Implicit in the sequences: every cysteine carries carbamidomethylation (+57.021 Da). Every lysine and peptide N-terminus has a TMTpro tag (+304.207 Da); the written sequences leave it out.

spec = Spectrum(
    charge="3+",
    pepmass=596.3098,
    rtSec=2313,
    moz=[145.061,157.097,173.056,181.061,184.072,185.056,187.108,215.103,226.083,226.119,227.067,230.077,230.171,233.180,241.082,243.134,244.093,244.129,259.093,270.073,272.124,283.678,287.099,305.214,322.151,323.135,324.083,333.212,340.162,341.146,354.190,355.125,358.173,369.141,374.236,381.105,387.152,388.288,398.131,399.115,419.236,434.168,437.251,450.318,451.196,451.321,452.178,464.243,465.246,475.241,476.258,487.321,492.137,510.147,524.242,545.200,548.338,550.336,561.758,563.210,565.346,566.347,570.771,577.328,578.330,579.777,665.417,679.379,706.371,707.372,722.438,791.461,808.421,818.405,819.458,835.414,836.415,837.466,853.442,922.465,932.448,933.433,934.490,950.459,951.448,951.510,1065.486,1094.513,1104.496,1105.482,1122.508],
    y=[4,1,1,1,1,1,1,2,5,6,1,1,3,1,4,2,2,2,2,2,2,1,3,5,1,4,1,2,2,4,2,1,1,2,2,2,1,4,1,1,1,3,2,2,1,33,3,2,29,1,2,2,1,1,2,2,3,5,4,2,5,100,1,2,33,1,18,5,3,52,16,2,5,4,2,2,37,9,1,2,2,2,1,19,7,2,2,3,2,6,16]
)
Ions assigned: 145.06 [int N(+0.98)G-CO], 157.10 [int GV], 173.06 [int N(+0.98)G], 187.11 [int VD-CO], 215.10 [int VD], 226.08 [int EN-H2O], 230.08 [int NN(+0.98)], 241.08 [int EE-H2O], 243.13 [int LE], 244.09 [int EN], 259.09 [int EE], 272.12 [int N(+0.98)GV], 283.68 [y2++], 287.10 [int NN(+0.98)G], 305.21 [intact tag], 333.21 [y3++], 387.15 [int N(+0.98)GVD], 419.24 [y5++], 437.25 [a1], 451.32 [y1], 465.25 [b1], 476.26 [y6++], 548.34 [y2-H2O], 550.34 [a2], 566.35 [y2], 578.33 [b2], 665.42 [y3], 679.38 [a3], 707.37 [b3], 722.44 [y4], 808.42 [a4], 818.41 [b4-H2O], 819.46 [y5-H2O], 836.42 [b4], 837.47 [y5], 922.47 [a5], 932.45 [b5-H2O], 933.43 [b5-NH3], 934.49 [y6-NH3], 950.46 [b5], 951.51 [y6], 1065.49 [b6], 1094.51 [a7], 1104.50 [b7-H2O], 1105.48 [b7-NH3], 1122.51 [b7]
Putative IDs:
1. CLEENN(+0.98)GVDK (0.95)
Modified residues: deamidation on N6
Calculated monoisotopic mass: 1785.9064 Da
Precursor mass error: +0.6 ppm
Bonds covered: 9 of 9
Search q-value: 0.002
Measured neutral mass: 1785.908 Da
Order not shown by the fragments: none

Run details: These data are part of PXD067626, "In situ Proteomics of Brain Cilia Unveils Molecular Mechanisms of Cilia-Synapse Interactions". Taxon: Mus musculus. Recorded for this sample: extract: streptavidin-enriched biotinylated proteins; fraction: fraction 1. For digestion, trypsin was used. Note that fragmentation was by HCD.